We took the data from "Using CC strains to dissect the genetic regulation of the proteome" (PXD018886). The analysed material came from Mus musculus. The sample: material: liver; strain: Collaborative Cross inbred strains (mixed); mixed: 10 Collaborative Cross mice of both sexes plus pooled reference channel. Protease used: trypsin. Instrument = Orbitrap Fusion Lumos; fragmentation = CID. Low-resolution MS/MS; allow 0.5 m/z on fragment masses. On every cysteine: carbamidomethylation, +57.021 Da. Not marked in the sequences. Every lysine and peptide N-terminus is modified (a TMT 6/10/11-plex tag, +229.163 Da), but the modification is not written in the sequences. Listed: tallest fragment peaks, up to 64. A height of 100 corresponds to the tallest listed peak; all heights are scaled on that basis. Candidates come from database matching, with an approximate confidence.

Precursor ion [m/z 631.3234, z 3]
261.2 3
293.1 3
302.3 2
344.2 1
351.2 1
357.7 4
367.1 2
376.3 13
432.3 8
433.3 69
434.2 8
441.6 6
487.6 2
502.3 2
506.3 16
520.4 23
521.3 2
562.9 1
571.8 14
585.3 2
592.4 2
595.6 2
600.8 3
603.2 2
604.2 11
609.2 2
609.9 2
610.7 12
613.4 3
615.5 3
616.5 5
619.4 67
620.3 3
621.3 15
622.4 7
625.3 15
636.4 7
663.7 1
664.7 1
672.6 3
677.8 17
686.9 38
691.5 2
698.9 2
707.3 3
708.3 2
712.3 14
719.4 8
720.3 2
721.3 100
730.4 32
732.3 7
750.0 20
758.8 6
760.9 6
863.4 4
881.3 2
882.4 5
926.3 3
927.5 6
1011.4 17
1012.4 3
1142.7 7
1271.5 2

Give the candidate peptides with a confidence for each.
LQTM[Oxidation]YEMETSGK
P(correct): 0.99

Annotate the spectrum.
y(1) (376.3), y(6)-H2O(2+) (432.3), y(2) (433.3), y(2) 13C (434.2), y(3) (520.4), y(3) 13C (521.3), b(7)(2+) (571.8), y(4) (621.3), y(4) 13C (622.4), precursor-H2O(3+) (625.3), b(8)(2+) (636.4), b(9)-H2O(2+) (677.8), b(9)(2+) (686.9), b(4) (719.4), b(4) 13C (720.3), b(10)-H2O(2+) (721.3), b(10)(2+) (730.4), y(5)-H2O (732.3), b(11)-H2O(2+) (750.0), b(11)(2+) (758.8), y(6)-H2O (863.4), b(5) (882.4), b(6) (1011.4), b(6) 13C (1012.4), b(8) (1271.5)

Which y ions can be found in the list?
y1, y2, y3 and y4.

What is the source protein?
Mitochondrial ornithine transporter 1 (Slc25a15, Q9WVD5), residues 134 to 145.

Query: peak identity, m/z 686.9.
Peak m/z 686.9 -> b(9)(2+): the first 9 residues (LQTMYEMET), charge 2+.